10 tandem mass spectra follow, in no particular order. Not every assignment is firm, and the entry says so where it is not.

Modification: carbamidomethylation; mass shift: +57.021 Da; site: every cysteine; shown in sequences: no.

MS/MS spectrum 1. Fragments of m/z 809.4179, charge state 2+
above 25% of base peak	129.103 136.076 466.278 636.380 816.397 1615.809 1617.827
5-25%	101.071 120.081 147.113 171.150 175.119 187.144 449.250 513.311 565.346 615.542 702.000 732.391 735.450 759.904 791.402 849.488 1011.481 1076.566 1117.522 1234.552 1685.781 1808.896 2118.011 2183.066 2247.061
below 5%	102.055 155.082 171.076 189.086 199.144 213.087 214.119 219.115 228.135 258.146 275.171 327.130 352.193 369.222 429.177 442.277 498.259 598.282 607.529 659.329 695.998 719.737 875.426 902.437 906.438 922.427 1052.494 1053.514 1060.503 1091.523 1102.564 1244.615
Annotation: immonium Q (101.071); immonium E (102.055); y1-H2O (129.103); y1 (147.113); y2-NH3 (258.146); y2 (275.171); b5 (429.177); y9 (1076.566); b12 (1244.615); prec (1617.827)
Candidate: DGANALCALKETVQK (prob. 0.60)

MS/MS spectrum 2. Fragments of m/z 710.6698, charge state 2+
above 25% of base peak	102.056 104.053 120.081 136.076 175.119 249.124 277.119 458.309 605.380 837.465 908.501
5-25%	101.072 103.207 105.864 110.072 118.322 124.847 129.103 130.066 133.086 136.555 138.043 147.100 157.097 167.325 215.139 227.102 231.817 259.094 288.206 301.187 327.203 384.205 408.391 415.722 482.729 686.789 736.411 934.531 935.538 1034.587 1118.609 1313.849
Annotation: none made
Candidate: unknown

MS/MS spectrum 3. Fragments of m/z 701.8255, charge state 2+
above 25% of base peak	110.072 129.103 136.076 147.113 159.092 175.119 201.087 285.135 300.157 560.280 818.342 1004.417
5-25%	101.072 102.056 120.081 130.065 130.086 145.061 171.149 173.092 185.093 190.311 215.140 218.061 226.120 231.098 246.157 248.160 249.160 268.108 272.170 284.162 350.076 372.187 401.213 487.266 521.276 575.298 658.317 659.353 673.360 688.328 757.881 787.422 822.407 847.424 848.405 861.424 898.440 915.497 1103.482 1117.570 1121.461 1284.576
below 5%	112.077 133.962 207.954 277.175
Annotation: none made
Candidate: no reliable match

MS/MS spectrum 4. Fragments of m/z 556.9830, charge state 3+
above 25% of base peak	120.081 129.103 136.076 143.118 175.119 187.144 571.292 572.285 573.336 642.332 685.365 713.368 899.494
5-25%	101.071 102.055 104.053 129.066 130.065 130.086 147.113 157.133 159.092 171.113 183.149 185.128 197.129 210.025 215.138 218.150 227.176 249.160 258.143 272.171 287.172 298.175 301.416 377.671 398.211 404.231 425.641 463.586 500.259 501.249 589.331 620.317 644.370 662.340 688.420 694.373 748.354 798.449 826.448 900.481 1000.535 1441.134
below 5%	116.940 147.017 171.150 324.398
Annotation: immonium E (102.055); y1 (175.119); y2 (272.171); y4 (500.259); y5 (571.292); y6 (642.332); y7 (713.368); y8 (826.448)
Candidate: SSTVELILLAAANNPR (prob. 0.90)

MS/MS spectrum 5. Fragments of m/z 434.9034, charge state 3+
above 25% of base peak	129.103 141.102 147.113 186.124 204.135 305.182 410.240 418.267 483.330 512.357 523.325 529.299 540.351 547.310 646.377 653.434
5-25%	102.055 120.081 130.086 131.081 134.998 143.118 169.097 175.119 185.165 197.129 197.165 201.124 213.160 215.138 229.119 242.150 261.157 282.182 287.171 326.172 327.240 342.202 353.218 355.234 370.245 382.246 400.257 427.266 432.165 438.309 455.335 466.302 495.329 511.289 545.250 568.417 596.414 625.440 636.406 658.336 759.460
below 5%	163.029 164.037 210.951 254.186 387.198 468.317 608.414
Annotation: none made
Candidate: unidentified

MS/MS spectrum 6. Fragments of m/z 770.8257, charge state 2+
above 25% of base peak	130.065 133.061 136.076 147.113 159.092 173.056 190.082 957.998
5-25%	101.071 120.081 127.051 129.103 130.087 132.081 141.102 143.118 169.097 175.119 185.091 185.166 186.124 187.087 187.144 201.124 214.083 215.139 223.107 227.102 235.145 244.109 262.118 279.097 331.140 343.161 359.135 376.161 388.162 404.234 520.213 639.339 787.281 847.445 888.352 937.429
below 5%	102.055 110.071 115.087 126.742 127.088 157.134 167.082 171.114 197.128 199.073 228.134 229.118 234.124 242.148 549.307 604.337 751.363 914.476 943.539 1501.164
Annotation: none made
Candidate: no confident match

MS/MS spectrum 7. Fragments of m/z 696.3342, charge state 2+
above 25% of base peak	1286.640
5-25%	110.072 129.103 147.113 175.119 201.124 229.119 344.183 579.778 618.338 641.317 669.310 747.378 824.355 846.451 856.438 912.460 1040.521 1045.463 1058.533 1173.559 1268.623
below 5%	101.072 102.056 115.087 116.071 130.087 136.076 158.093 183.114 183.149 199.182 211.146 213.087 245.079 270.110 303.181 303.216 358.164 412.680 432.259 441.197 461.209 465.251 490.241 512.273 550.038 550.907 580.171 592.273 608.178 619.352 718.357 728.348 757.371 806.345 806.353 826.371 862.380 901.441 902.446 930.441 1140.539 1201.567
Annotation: none made
Candidate: no reliable match

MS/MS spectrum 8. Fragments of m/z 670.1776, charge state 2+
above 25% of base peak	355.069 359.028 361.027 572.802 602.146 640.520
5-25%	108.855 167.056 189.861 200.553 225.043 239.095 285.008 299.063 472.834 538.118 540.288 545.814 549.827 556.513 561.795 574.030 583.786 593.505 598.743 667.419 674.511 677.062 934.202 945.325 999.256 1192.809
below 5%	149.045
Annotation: none made
Candidate: no confident match

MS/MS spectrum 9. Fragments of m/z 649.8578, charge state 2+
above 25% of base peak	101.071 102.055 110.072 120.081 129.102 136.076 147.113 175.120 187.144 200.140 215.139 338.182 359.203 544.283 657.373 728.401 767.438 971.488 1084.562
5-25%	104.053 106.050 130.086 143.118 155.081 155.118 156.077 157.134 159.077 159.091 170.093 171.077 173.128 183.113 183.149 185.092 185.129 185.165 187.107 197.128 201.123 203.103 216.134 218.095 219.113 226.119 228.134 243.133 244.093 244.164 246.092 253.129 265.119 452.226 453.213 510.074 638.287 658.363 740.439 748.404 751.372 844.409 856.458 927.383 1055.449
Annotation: none made
Candidate: no confident match

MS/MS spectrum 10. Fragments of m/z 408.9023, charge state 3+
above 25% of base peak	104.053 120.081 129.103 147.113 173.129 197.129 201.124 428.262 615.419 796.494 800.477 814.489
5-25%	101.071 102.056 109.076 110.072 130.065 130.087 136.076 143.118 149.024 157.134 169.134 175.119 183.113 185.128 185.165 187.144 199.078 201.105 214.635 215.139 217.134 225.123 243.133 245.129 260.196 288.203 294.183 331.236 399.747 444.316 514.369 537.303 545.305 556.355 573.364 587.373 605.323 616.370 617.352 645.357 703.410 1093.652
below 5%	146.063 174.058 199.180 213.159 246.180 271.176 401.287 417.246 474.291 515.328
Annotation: immonium M (104.053); immonium F (120.081); y1 (175.119); a2 (201.105); y4++ (214.635); internal-PPV (294.183); y4 (428.262); y5 (556.355); y7 (800.477); y10 (1093.652)
Candidate: MPPVPFKPVGR (prob. 0.70)

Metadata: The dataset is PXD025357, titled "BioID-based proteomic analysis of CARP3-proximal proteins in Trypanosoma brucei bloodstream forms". The origin of the sample is Trypanosoma brucei. For digestion, trypsin was used. Spectra were acquired on Q Exactive. Fragment peaks have been charge-reduced to 1+ wherever their charge could be determined.